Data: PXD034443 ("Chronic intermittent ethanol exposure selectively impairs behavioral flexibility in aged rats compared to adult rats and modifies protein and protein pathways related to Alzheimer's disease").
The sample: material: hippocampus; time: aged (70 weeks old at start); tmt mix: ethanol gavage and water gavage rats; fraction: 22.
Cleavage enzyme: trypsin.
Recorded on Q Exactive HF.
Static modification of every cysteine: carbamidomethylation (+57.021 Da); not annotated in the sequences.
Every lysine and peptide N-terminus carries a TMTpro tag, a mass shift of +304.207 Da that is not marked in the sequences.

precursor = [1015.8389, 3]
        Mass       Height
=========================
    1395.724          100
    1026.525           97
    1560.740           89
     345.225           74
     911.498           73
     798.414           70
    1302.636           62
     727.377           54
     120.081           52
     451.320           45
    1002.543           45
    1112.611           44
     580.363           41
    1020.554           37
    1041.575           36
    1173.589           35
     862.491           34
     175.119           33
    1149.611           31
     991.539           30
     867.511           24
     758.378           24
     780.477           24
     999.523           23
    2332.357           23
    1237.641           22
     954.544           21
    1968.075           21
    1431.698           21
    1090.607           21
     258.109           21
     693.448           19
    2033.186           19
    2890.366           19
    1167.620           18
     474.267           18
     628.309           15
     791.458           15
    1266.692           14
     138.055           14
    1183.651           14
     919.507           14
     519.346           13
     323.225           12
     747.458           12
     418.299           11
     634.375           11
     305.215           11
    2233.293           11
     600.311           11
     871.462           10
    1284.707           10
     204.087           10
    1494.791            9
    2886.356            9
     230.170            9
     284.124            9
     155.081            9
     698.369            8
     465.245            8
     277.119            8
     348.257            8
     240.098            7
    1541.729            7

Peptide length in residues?
It contains 22 residues.

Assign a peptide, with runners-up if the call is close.
CYVALDFEQEMATAASSSSLEK - 99%

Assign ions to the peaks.
451.320: y1
580.363: y2
693.448: y3
780.477: y4
867.511: y5
954.544: y6
1041.575: y7
1112.611: y8
1183.651: y9
1284.707: y10
465.245: b1
628.309: b2
727.377: b3
798.414: b4
911.498: b5
1026.525: b6
1173.589: b7
1302.636: b8
1266.692: y10-H2O
1541.729: b10-H2O
600.311: a2
240.098: int. EQ-H2O
258.109: int. EQ
277.119: int. FE
120.081: imm. F
305.215: cleaved tag